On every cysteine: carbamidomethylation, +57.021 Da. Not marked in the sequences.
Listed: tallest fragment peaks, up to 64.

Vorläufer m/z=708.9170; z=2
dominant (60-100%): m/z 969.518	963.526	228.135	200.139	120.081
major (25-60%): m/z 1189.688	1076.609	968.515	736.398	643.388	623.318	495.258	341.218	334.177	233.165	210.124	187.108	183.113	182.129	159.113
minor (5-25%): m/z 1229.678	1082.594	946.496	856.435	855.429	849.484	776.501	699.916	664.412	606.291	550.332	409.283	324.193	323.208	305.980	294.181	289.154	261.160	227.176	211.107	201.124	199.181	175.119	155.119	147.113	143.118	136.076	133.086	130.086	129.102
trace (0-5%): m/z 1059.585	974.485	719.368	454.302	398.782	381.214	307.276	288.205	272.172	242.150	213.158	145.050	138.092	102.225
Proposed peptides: {"QVLINLIQNSFK": "99%"}
PTMs: none | Theoretical neutral mass: 1415.8136 Da | Error: +4.1 ppm | Matched intensity: 57% | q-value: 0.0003 | Species: Clostridioides difficile | Residues the ladder does not order: Q1-V2
Peak identities: imm(F) at 120.081; y(1)-H2O at 129.102; y(1)-NH3 at 130.086; y(1) at 147.113; LI-CO internal at 199.181; a(2) at 200.139; b(2)-H2O at 210.124; b(2)-NH3 at 211.107; VL internal at 213.158; LI internal at 227.176; b(2) at 228.135; IQ internal at 242.150; y(2) at 294.181; b(3)-H2O at 323.208; b(3)-NH3 at 324.193; b(3) at 341.218; y(3) at 381.214; b(4) at 454.302; y(4) at 495.258; b(5)-H2O at 550.332; y(5)-NH3 at 606.291; y(5) at 623.318; prec-H2O++ at 699.916; y(6)-NH3 at 719.368; y(6) at 736.398; b(7)-H2O at 776.501; y(7) at 849.484; y(8)-NH3 at 946.496; y(8) at 963.526; y(9)-NH3 at 1059.585; y(9) at 1076.609; y(10) at 1189.688

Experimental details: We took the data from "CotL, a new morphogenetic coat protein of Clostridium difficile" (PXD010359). Species of origin: Clostridioides difficile 630. The sample: strain: 630; material: spores; extract: total spore proteins, urea 8 M. Digest: trypsin. Fragmentation by HCD; spectra measured on Q Exactive HF.